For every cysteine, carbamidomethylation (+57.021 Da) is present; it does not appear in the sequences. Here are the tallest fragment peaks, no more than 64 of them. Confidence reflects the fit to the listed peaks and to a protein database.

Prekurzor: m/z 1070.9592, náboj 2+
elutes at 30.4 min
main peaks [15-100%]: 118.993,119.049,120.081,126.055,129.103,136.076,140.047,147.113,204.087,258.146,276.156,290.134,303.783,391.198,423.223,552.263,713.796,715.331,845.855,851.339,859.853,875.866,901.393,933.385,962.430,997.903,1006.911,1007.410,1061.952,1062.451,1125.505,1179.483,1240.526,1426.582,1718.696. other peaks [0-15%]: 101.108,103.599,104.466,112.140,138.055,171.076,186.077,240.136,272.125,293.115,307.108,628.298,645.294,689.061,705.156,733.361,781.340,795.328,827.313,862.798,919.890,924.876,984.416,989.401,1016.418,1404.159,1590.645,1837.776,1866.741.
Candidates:
* KFDEGRNDYDGEYEFEK (0.99)
Theoretical neutral mass: 2139.9021 Da
Mass error: +0.8 ppm
Measured neutral mass: 2139.904 Da
Order taken from the database: F2-D3, E4-R6, N7-D8, G11-E12
Annotation: a1 = 101.108, immonium F = 120.081, y1-H2O = 129.103, immonium Y = 136.076, y1 = 147.113, y2-H2O = 258.146, y2 = 276.156, internal-EY = 293.115, b3 = 391.198, y3 = 423.223, y4 = 552.263, b12^2 = 713.796, y5 = 715.331, b6 = 733.361, b13^2 = 795.328, b14-NH3^2 = 851.339, b14^2 = 859.853, y14^2 = 875.866, y7 = 901.393, b15-NH3^2 = 924.876, b15^2 = 933.385, b8 = 962.430, b16-NH3^2 = 989.401, b16^2 = 997.903, y16^2 = 1006.911, y16^2 iso1 = 1007.410, y8 = 1016.418, precursor-H2O^2 = 1061.952, precursor-NH3^2 = 1062.451, b9 = 1125.505, y9 = 1179.483, b10 = 1240.526, b12 = 1426.582, b14 = 1718.696

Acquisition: Sample origin: Actinia fragacea. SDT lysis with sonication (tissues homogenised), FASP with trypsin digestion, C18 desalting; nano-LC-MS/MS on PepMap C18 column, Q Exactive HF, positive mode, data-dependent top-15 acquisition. Sample conditions: extract: SDT buffer protein extract, trypsin digest. Digestion enzyme: trypsin. Setup: Q Exactive HF, HCD.